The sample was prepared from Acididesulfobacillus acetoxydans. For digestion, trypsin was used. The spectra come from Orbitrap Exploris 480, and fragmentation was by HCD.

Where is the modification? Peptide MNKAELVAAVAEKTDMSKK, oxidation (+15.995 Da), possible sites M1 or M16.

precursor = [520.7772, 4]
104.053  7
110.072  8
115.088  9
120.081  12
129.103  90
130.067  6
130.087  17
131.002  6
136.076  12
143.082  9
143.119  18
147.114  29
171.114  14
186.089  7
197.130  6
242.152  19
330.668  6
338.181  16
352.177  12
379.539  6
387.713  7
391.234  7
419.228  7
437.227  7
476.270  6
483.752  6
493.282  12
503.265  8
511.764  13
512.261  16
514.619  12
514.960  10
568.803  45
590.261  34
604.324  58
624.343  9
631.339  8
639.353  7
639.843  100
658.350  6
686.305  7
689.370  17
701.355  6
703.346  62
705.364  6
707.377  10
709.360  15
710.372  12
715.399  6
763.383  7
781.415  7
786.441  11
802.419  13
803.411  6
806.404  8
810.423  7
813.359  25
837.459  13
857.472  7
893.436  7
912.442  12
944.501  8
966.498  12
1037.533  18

The peptide is M[Oxidation]NKAELVAAVAEKTDMSKK; the site is M1. The site that agrees with y11(2+) at 604.324, y12(2+) at 639.843 and b6 at 703.346 is M1 and not M16.

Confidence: 0.99
Fragment annotation:
- 104.053: M immonium
- 115.088: int AA-CO
- 129.103: y1-H2O
- 130.087: y1-NH3
- 143.082: int AA
- 143.119: int VA-CO
- 147.114: y1
- 171.114: int VA
- 242.152: int VAA
- 352.177: b6(2+)
- 379.539: y10(3+)
- 419.228: y7(2+)
- 437.227: b8(2+)
- 483.752: y8(2+)
- 493.282: y4
- 568.803: y10(2+)
- 590.261: b5
- 604.324: y11(2+)
- 639.353: b6-CH4SO
- 639.843: y12(2+)
- 689.370: y13(2+)
- 703.346: b6
- 709.360: y6
- 802.419: b7
- 837.459: y7
- 944.501: b9
- 966.498: y8
- 1037.533: y9